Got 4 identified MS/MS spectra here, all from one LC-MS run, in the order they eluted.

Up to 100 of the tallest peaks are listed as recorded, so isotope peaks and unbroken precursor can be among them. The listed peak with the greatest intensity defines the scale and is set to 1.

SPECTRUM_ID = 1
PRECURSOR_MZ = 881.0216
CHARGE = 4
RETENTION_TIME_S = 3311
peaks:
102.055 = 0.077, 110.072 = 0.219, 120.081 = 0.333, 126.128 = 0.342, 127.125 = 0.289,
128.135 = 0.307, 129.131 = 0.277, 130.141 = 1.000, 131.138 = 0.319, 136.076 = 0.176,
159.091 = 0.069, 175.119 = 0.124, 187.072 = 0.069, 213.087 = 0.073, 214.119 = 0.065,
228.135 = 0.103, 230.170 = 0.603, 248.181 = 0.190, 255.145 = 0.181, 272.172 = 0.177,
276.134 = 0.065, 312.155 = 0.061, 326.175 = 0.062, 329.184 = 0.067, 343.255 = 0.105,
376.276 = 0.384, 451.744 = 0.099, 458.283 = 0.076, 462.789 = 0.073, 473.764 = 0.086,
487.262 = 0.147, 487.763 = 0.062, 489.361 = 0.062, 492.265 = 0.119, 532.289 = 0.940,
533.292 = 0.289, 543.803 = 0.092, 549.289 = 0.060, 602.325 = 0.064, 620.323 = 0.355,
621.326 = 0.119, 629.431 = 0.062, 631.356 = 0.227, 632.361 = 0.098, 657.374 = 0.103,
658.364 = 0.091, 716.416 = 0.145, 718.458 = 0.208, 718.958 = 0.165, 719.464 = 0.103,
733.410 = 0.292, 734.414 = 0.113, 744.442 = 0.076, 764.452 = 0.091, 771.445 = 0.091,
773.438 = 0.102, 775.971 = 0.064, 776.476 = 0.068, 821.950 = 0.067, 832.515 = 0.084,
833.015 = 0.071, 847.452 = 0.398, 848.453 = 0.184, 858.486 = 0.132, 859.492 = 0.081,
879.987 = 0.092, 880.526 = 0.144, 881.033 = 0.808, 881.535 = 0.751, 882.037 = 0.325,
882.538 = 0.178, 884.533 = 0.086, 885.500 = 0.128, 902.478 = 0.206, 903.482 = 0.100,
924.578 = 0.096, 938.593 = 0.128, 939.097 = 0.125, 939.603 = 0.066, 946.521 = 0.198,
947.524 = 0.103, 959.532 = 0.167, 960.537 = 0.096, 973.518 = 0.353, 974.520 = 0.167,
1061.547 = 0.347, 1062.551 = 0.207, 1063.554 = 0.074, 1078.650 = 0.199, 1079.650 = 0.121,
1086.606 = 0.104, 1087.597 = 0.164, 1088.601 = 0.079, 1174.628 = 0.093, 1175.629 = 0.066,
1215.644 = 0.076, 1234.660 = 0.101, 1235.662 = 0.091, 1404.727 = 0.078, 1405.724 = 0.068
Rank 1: [+229.1629]-LTNSAGEAIETLNVIVLDK[+229.1629]PGPPTGPVK[+229.1629] picked at isotope +3
Assignment confidence: firm
Fragment matches: y1 +K[+229.1629] = 376.276 | y7 = 924.578 | y7²⁺ = 462.789 | y9 +PG = 1078.650 | y10²⁺ +K[+229.1629] = 718.458 | y11²⁺ +D = 775.971 | y12²⁺ +L = 832.515 | y14²⁺ +IV = 938.593 | b1 +[+229.1629]-L = 343.255 | b5 = 716.416 | b6 +G = 773.438 | b7 +E = 902.478 | b8 +A = 973.518 | b9 +I = 1086.606 | b10 +E = 1215.644 | internal TLN = 329.184 | imm(E) = 102.055 | tag ion = 230.170 | reporter ion = 126.128 | reporter ion = 127.125 | reporter ion = 128.135 | reporter ion = 129.131 | reporter ion = 130.141 | reporter ion = 131.138 | y10²⁺+i = 718.958 | y10²⁺+2i = 719.464 | y11²⁺+i = 776.476 | y12²⁺+i = 833.015 | b7+i = 903.482 | y14²⁺+i = 939.097 | y14²⁺+2i = 939.603 | b8+i = 974.520 | y9+i = 1079.650

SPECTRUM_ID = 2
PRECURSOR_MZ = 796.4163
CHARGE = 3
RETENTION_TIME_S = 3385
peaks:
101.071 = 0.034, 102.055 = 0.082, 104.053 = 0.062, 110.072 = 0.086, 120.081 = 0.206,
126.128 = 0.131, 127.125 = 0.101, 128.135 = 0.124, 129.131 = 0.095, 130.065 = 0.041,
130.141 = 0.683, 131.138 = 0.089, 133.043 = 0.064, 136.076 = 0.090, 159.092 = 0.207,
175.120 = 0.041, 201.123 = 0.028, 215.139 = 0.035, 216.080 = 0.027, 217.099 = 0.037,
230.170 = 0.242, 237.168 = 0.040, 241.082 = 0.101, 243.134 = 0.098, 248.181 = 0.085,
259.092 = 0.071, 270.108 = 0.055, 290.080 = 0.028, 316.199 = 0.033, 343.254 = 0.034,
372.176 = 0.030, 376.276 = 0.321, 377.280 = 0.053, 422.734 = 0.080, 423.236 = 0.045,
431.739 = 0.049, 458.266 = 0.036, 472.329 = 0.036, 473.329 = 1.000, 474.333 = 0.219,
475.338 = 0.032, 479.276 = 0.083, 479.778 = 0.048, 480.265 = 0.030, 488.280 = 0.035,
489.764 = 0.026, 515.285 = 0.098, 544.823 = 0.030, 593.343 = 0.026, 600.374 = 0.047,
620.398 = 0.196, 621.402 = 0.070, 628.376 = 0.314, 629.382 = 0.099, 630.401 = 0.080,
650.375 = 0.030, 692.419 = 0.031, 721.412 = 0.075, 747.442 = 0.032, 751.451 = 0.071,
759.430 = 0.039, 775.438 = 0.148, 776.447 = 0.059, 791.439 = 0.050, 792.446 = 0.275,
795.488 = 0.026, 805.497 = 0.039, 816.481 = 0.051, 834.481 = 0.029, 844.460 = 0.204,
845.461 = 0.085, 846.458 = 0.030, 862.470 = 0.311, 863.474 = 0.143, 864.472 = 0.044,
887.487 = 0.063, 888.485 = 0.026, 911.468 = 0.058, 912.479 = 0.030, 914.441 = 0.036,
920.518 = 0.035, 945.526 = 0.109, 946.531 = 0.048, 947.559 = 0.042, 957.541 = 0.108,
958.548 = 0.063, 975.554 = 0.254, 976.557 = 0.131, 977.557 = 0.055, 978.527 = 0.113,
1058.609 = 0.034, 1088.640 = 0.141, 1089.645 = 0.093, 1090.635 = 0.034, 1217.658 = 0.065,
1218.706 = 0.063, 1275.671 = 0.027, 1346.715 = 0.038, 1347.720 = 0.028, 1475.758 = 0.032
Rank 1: [+229.1629]-PMGIFSILEEEC[+57.0215]MFPK[+229.1629] picked at isotope +1
Assignment confidence: good
Fragment matches: y1 +K[+229.1629] = 376.276 | y2 +P = 473.329 | y2²⁺ = 237.168 | y3 +F = 620.398 | y5 +C[+57.0215]M = 911.468 | b2 +[+229.1629]-PM = 458.266 | b3 +G = 515.285 | b4 +I = 628.376 | b5 +F = 775.438 | b6 +S = 862.470 | b7 +I = 975.554 | b8 +L = 1088.640 | b10 +EE = 1346.715 | b11 +E = 1475.758 | b6-H2O = 844.460 | b7-H2O = 957.541 | a4 = 600.374 | a5 = 747.442 | a6 = 834.481 | a7 = 947.559 | internal SI = 201.123 | internal LE-CO = 215.139 | internal EE-H2O = 241.082 | internal LE = 243.134 | internal EE = 259.092 | internal EC[+57.0215] = 290.080 | internal LEE = 372.176 | imm(E) = 102.055 | imm(M) = 104.053 | imm(F) = 120.081 | imm(C(cam)) = 133.043 | tag ion = 230.170 | reporter ion = 126.128 | reporter ion = 127.125 | reporter ion = 128.135 | reporter ion = 129.131 | reporter ion = 130.141 | reporter ion = 131.138 | y1+i = 377.280 | y2+i = 474.333 | y2+2i = 475.338 | y3+i = 621.402 | b4+i = 629.382 | b5+i = 776.447 | b6-H2O+i = 845.461 | b6-H2O+2i = 846.458 | b6+i = 863.474 | b6+2i = 864.472 | y5+i = 912.479 | b7-H2O+i = 958.548 | b7+i = 976.557 | b7+2i = 977.557 | b8+i = 1089.645 | b10+i = 1347.720

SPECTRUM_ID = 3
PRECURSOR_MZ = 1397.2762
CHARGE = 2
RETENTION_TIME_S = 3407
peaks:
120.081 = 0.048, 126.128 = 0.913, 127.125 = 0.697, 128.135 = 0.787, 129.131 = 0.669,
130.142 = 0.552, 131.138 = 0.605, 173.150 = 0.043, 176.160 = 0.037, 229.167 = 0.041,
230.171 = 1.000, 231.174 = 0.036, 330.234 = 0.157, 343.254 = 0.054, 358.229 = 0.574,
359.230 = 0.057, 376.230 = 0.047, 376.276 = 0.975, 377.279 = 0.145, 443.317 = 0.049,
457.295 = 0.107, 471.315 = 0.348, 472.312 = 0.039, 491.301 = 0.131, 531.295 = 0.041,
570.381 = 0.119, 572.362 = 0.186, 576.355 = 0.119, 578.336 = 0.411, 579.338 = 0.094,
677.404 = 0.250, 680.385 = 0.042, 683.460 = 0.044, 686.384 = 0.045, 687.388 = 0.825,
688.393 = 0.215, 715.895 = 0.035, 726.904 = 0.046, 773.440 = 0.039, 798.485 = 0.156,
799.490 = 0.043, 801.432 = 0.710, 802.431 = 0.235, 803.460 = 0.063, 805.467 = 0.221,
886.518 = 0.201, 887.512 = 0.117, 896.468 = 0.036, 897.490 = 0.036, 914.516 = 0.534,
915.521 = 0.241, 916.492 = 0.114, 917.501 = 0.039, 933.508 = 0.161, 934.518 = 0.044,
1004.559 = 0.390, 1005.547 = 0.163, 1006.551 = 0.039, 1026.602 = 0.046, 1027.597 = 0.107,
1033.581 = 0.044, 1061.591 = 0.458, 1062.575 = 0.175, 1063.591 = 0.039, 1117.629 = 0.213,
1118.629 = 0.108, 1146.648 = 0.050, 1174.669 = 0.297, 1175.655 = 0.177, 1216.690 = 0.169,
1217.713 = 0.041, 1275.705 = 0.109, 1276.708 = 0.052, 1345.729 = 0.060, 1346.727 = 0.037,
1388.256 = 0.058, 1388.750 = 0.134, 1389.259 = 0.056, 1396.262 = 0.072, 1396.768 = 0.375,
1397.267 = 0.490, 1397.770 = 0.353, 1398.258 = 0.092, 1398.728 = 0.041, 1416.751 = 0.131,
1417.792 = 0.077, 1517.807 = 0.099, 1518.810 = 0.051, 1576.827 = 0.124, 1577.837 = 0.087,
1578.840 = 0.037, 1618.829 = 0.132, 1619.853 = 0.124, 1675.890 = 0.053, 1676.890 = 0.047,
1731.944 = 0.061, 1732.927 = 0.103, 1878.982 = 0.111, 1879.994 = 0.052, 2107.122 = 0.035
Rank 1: [+229.1629]-QITDNIFLTTAEVIAQQVSDK[+229.1629] picked at isotope +1
Assignment confidence: firm
Fragment matches: y1 +K[+229.1629] = 376.276 | y2 +D = 491.301 | y3 +S = 578.336 | y4 +V = 677.404 | y5 +Q = 805.467 | y6 +Q = 933.508 | y7 +A = 1004.559 | y8 +I = 1117.629 | y9 +V = 1216.690 | y10 +E = 1345.729 | y12 +TA = 1517.807 | y14 +LT = 1731.944 | b1 +[+229.1629]-Q = 358.229 | b2 +I = 471.315 | b3 +T = 572.362 | b4 +D = 687.388 | b5 +N = 801.432 | b6 +I = 914.516 | b7 +F = 1061.591 | b8 +L = 1174.669 | b9 +T = 1275.705 | b12 +TAE = 1576.827 | b13 +V = 1675.890 | y6-NH3 = 916.492 | b6-NH3 = 897.490 | a1 = 330.234 | a2 = 443.317 | a5 = 773.440 | a6 = 886.518 | precursor-NH3²⁺ = 1388.256 | precursor²⁺ = 1396.768 | imm(F) = 120.081 | tag ion = 230.171 | reporter ion = 126.128 | reporter ion = 127.125 | reporter ion = 128.135 | reporter ion = 129.131 | reporter ion = 130.142 | reporter ion = 131.138 | tag ion+i = 231.174 | b1+i = 359.230 | y1+i = 377.279 | y3+i = 579.338 | b4+i = 688.393 | b5+i = 802.431 | b6+i = 915.521 | y6-NH3+i = 917.501 | y6+i = 934.518 | y8+i = 1118.629 | b9+i = 1276.708 | y10+i = 1346.727 | precursor-NH3²⁺+i = 1388.750 | precursor-NH3²⁺+2i = 1389.259 | precursor²⁺+i = 1397.267 | precursor²⁺+2i = 1397.770 | y12+i = 1518.810 | b12+i = 1577.837 | b12+2i = 1578.840 | b13+i = 1676.890

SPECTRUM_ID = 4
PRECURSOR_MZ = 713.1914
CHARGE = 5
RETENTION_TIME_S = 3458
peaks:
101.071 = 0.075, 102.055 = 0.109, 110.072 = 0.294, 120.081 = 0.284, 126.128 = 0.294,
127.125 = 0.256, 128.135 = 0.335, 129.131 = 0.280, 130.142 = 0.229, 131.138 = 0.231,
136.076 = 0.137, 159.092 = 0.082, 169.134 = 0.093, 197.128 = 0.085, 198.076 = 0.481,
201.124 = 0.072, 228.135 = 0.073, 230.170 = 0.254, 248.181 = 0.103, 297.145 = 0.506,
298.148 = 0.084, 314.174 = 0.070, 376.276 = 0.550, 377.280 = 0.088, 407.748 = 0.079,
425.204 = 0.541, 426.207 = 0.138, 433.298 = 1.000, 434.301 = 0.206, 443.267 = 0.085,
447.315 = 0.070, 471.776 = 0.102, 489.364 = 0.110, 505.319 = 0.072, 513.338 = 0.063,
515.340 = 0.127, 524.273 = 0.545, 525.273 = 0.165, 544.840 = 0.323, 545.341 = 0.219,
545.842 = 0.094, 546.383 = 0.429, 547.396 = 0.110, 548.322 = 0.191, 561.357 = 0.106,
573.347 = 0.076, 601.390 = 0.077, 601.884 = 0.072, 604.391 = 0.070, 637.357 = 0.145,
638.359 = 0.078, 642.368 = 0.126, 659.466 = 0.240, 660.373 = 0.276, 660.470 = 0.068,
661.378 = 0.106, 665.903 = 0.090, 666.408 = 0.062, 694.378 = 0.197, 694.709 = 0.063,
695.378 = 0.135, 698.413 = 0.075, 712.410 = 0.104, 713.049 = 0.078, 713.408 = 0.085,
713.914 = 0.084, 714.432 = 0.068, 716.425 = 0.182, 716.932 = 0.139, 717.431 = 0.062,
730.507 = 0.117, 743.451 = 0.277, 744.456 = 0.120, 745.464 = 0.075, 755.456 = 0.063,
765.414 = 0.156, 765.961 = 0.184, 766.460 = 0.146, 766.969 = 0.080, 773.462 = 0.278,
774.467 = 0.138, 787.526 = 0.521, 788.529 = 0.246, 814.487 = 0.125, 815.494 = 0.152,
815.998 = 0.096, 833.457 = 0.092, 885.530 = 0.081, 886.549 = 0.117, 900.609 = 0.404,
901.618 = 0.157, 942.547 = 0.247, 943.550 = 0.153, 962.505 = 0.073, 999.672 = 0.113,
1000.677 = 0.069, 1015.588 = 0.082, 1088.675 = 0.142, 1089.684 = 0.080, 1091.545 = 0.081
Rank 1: [+229.1629]-TIESILEPVAQQISHLVIMHEEGEVDGK[+229.1629] picked at isotope +2
Assignment confidence: good
Fragment matches: y1 +K[+229.1629] = 376.276 | y2 +G = 433.298 | y3 +D = 548.322 | y6 +GEV = 833.457 | y7 +E = 962.505 | y8 +E = 1091.545 | b3 +[+229.1629]-TIE = 573.347 | b4 +S = 660.373 | b5 +I = 773.462 | b6 +L = 886.549 | b7 +E = 1015.588 | b4-H2O = 642.368 | b5-H2O = 755.456 | a5 = 745.464 | imm(Q) = 101.071 | imm(E) = 102.055 | imm(H) = 110.072 | tag ion = 230.170 | reporter ion = 126.128 | reporter ion = 127.125 | reporter ion = 128.135 | reporter ion = 129.131 | reporter ion = 130.142 | reporter ion = 131.138 | y1+i = 377.280 | y2+i = 434.301 | b4+i = 661.378 | b5+i = 774.467

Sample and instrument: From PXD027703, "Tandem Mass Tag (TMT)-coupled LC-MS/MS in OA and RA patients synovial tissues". The biological material was derived from Homo sapiens. Quantitative proteomics comparing synovial tissue from rheumatoid arthritis and osteoarthritis patients undergoing joint replacement. Patient samples were pooled into three groups per disease, TMT-labelled, combined into one multiplex and fractionated by high pH reversed phase; each run is one fraction of the mixed sample. Conditions of this sample: run type: fraction series; material: synovial tissue; mixed groups: rheumatoid arthritis pools and osteoarthritis pools; extract: high pH reversed-phase peptide fraction. Digestion protease: trypsin. Spectra from Q Exactive, fragmentation method HCD.